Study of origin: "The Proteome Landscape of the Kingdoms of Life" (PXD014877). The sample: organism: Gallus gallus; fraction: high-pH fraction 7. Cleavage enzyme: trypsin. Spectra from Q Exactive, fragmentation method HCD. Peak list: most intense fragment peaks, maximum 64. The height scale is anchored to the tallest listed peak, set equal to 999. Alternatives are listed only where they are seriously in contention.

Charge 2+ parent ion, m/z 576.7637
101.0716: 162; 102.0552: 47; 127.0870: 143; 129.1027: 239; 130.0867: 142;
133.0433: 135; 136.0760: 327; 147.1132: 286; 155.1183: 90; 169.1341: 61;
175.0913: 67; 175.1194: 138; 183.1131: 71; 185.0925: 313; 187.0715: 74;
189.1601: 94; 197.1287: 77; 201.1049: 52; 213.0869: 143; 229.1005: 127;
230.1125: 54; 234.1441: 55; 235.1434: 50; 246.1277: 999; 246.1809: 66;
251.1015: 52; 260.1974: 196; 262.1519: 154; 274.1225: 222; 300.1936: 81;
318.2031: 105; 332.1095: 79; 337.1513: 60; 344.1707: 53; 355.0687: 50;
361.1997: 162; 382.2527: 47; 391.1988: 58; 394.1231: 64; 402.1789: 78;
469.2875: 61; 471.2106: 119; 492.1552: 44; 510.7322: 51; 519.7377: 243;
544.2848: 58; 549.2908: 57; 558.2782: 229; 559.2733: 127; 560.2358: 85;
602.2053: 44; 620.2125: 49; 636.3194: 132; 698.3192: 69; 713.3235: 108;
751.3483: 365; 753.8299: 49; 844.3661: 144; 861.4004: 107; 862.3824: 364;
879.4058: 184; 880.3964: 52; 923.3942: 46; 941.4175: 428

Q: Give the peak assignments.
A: 147.11 y1+ +K; 260.20 y2+ +I; 549.29 y5+ +SSD; 636.32 y6+ +S; 751.35 y7+ +N(deam); 879.41 y8+ +Q; 274.12 b2+ +C(cam)L; 402.18 b3+ +Q; 129.10 y1-H2O+; 130.09 y1-NH3+; 861.40 y8-H2O+; 862.38 y8-NH3+; 133.04 a1+; 246.13 a2+; 101.07 Q immonium

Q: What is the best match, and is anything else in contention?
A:
1. C(cam)LQN(deam)SSSDIK	99%